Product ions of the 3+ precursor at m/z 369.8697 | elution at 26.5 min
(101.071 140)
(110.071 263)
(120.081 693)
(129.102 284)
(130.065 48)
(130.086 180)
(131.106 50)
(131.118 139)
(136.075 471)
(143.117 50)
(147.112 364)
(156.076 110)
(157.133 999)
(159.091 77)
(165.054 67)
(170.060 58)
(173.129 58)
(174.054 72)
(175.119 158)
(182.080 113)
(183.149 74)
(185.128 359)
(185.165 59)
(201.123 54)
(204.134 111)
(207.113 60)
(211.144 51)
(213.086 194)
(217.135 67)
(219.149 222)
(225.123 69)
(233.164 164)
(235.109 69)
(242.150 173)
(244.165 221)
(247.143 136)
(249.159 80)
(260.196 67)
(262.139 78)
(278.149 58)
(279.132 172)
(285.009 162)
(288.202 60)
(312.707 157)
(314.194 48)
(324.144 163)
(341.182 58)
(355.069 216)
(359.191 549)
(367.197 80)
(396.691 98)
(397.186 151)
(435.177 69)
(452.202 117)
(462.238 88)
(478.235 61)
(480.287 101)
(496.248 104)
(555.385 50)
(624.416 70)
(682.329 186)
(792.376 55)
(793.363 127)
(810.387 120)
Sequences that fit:
#1 LALQWHPDK [99%]
PTMs: none | Chemical formula: C52H78N14O13 | Calculated mass: 1106.5873 Da | Mass error: -0.0 ppm | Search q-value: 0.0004 | Neutral mass: 1106.587 Da | Order taken from the database: L1-A2
Ion assignments: 101.07 = immonium Q, 110.07 = immonium H, 129.10 = y1-H2O, 130.09 = y1-NH3, 147.11 = y1, 157.13 = a2, 159.09 = immonium W, 185.13 = b2, 262.14 = y2, 341.18 = y3-H2O, 359.19 = y3, 396.69 = y6-H2O++, 397.19 = y6-NH3++, 452.20 = int QWH, 462.24 = y7++, 478.24 = y4-H2O, 496.25 = y4, 682.33 = y5, 792.38 = y6-H2O, 793.36 = y6-NH3, 810.39 = y6

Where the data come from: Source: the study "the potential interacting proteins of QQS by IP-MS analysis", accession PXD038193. Derived from Arabidopsis thaliana. Recorded for this sample: material: anthers; time: flower stage 12-15; genotype: wild type; extract: anti-FLAG immunoprecipitation. Digestion enzyme: trypsin. The peptide ions were fragmented by HCD; the mass spectrometer was LTQ.